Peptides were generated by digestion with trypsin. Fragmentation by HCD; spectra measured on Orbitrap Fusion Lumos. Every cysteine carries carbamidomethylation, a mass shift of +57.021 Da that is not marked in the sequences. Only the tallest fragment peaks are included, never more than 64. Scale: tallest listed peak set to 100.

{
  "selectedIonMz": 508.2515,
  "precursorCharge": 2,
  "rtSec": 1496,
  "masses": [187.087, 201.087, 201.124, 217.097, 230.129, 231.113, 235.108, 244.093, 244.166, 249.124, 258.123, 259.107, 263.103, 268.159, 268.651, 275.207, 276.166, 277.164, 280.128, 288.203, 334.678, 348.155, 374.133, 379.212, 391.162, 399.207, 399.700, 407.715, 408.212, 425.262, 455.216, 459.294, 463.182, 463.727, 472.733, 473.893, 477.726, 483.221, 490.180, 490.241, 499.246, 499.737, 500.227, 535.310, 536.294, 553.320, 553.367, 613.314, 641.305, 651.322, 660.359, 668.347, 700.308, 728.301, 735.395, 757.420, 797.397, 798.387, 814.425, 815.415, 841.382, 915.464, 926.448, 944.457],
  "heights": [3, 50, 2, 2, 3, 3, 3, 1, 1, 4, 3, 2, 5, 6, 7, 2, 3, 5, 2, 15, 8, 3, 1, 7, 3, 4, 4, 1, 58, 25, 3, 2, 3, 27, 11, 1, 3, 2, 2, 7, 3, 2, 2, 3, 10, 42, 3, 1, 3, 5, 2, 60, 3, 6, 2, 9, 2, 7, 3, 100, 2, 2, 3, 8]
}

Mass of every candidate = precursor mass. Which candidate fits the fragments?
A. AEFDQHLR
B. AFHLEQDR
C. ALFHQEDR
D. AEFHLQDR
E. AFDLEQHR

A
Looking at matched b and y ions, we get 15 for A, 4 for B, 3 for C, 9 for D and 4 for E.

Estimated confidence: confident
Ions assigned: {"y2": 288.203, "y3": 425.262, "y4": 553.320, "y4 2+": 277.164, "y5": 668.347, "y5 2+": 334.678, "y6": 815.415, "y6 2+": 408.212, "y7": 944.457, "y7 2+": 472.733, "b2": 201.087, "b3": 348.155, "b4": 463.182, "b6": 728.301, "b7": 841.382, "y4-H2O": 535.310, "y4-NH3": 536.294, "y4-NH3 2+": 268.651, "y5-NH3": 651.322, "y6-NH3": 798.387, "y6-H2O 2+": 399.207, "y6-NH3 2+": 399.700, "y7-H2O": 926.448, "y7-H2O 2+": 463.727, "a6": 700.308, "prec-H2O 2+": 499.246, "prec-NH3 2+": 499.737, "internal-FD-CO": 235.108, "internal-DQ": 244.093, "internal-FD": 263.103, "internal-QHL": 379.212, "internal-FDQ": 391.162}